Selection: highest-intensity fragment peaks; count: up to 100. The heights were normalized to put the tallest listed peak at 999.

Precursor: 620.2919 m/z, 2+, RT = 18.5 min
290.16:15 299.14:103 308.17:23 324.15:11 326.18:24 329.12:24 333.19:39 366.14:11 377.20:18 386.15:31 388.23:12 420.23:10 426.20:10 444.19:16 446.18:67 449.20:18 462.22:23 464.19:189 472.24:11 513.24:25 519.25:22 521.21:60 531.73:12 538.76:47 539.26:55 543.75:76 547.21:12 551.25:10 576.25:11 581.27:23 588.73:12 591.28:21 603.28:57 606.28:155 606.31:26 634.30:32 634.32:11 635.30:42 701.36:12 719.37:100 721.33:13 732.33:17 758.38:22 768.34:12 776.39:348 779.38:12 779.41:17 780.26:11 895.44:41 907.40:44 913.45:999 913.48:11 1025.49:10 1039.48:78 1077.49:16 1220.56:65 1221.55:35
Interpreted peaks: 299.14 a2; 308.17 int(HGL); 333.19 y3; 446.18 b3-H2O; 464.19 b3; 519.25 y5; 521.21 b4; 538.76 y10^2+; 539.26 y10^2+ 13C; 606.28 y6; 606.31 a5; 634.30 b5; 701.36 y7-H2O; 719.37 y7; 721.33 b6; 758.38 y8-H2O; 776.39 y8; 895.44 y9-H2O; 907.40 b8; 913.45 y9
First choice: YYHGLSADSAR [0.99]
Theoretical neutral mass: 1238.5680 Da
Matched intensity: 74%
Cleavages seen: 7 of 10
Protein: Peptidoglycan glycosyltransferase MrdB (rodA, A0A0H3C9W3)
Residues: 135-145
Species: Caulobacter vibrioides
Measured neutral mass: 1238.569 Da
Residues whose order the peaks leave open: A7-D8, S9-R11

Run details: Organism of origin: Caulobacter vibrioides NA1000. Sample details: strain: NA1000; material: whole cells. The protein sample was treated with trypsin for digestion. Mass spectrometer used: timsTOF Pro.